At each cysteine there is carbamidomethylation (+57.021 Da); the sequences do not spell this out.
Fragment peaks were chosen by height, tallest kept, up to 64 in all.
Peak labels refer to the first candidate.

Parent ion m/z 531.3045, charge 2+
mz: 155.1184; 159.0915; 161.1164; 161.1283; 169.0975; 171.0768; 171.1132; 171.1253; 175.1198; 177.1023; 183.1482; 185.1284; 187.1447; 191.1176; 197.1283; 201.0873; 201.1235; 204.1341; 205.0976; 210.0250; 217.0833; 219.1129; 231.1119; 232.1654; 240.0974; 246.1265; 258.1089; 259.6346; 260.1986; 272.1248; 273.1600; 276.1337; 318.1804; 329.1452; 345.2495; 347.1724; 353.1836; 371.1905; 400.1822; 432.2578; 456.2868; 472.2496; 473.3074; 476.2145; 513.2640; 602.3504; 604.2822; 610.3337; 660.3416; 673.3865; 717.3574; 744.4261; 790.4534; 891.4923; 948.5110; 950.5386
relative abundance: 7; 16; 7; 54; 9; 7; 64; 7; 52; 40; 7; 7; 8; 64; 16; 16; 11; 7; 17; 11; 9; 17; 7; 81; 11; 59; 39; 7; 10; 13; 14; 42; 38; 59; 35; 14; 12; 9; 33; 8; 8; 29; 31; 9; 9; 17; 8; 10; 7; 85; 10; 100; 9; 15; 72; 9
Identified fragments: none
Candidate: no confident match

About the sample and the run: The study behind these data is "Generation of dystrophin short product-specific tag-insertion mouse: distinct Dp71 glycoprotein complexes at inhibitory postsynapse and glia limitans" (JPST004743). Species: Mus musculus. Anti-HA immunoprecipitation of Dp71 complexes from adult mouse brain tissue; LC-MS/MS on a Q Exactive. The peptides result from digestion with trypsin. Data were collected with HCD fragmentation on Q Exactive.